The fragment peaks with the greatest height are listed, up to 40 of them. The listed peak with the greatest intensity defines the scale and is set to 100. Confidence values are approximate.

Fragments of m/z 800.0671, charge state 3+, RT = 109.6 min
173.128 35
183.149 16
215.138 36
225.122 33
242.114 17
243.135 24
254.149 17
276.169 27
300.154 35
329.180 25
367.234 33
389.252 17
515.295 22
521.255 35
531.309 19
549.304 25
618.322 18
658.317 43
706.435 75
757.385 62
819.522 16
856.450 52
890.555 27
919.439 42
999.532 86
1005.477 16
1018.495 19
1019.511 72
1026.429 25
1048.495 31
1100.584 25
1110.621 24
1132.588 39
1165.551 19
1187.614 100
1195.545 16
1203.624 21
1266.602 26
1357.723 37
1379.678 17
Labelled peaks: 521.255 is y5 | 658.317 is y6 | 757.385 is y7 | 856.450 is y8 | 1019.511 is y9 | 1132.588 is y10 | 1203.624 is y11 | 1005.477 is y18²⁺ | 276.169 is b2 | 389.252 is b3 | 919.439 is b8 | 1048.495 is b9 | 1195.545 is b10 | 1266.602 is b11 | 1379.678 is b12
Candidate sequences:
* FKIENSAEEFALYVVHTSGEK (very high, 99%)
Formula: C109H164N26O35 | Explained intensity: 39% | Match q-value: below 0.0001 | Protein match: Ras association domain-containing protein 2 (RASSF2, P50749) | Precursor neutral mass: 2397.179 Da

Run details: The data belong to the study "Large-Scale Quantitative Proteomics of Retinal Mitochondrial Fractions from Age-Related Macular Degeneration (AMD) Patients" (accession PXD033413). The sample material stems from Homo sapiens. Conditions of this sample: material: retinal pigment epithelium, organelle-enriched fraction; clinical group: early AMD (Minnesota Grading System stage 2). Proteins were cut into peptides with trypsin. Measurements were performed with Orbitrap Fusion Lumos as the instrument.